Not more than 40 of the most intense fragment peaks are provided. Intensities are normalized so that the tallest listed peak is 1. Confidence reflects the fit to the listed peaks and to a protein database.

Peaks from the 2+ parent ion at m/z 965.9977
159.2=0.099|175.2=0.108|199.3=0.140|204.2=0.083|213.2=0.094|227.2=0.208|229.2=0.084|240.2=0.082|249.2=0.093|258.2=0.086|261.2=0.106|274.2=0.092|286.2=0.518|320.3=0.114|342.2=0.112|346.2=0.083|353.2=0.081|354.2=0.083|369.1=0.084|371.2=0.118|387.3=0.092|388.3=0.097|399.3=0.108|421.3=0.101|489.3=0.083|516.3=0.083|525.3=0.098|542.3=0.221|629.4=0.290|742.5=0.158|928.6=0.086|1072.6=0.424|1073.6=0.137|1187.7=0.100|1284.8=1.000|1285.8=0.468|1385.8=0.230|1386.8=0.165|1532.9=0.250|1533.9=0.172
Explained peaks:
- y1, 175.2
- y3, 346.2
- y5, 542.3
- y7, 742.5
- y9, 928.6
- y11, 1072.6
- y12, 1187.7
- y13, 1284.8
- y14, 1385.8
- y15, 1532.9
- b3, 286.2
- b4, 399.3
- y5-NH3, 525.3
- a3, 258.2
- a4, 371.2
- y6 or b6-H2O, 629.4
- y11 iso1, 1073.6
- y13 iso1, 1285.8
- y14 iso1, 1386.8
- y15 iso1, 1533.9
Proposed sequence: GDLIFTPDGSSVISPVGNR
Match confidence: high, 99%
Mods: none
Calculated mass: 1929.9796 Da
Bonds covered: 11 of 18
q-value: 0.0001
Order taken from the database: G1-L3, G9-S10, S11-V12, I13-S14, P15-V16, G17-N18

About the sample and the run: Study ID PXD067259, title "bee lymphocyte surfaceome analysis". The sample analysed here came from Apis mellifera. The peptides come from proteins digested with trypsin. For these measurements the instrument was Orbitrap Exploris 240 and fragmentation was done by HCD. MS2 resolution: low (0.5 m/z tolerance).